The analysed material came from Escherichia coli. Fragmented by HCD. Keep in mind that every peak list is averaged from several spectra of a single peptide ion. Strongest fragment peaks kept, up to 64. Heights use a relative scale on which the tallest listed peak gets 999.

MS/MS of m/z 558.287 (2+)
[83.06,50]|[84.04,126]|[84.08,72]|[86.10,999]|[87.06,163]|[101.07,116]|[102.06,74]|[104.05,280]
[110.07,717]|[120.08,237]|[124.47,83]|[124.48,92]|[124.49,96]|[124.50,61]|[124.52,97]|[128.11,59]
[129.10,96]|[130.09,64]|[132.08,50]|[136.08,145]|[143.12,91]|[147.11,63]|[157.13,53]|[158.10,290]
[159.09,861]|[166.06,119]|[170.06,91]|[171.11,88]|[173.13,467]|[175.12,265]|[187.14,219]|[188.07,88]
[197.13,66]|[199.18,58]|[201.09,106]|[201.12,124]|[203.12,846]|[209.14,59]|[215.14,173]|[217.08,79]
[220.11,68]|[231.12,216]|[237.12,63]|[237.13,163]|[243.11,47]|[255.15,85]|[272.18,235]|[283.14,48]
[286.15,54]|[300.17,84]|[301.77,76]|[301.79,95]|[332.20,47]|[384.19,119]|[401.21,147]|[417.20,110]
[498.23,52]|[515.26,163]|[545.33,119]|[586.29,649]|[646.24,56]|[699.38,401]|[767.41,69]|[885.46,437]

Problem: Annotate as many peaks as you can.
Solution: 86.10 immonium L/I, 159.09 immonium W, 203.12 a2, 586.29 y5, 885.46 y7, 699.38 y6, 104.05 immonium M, 175.12 y1, 272.18 WL-CO internal, 231.12 b2, 87.06 immonium N, 515.26 y4, 401.21 y3, 84.04 immonium E-H2O, 384.19 y3-NH3, 417.20 b3, 300.17 WL internal, 102.06 immonium E, 286.15 y2-H2O, 498.23 y4-NH3, 283.14 ANP internal

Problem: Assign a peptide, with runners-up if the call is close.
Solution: MVWLANPER
How sure: 99%

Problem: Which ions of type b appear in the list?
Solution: b2 and b3.

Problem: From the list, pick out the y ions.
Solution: y1, y3, y4, y5, y6 and y7.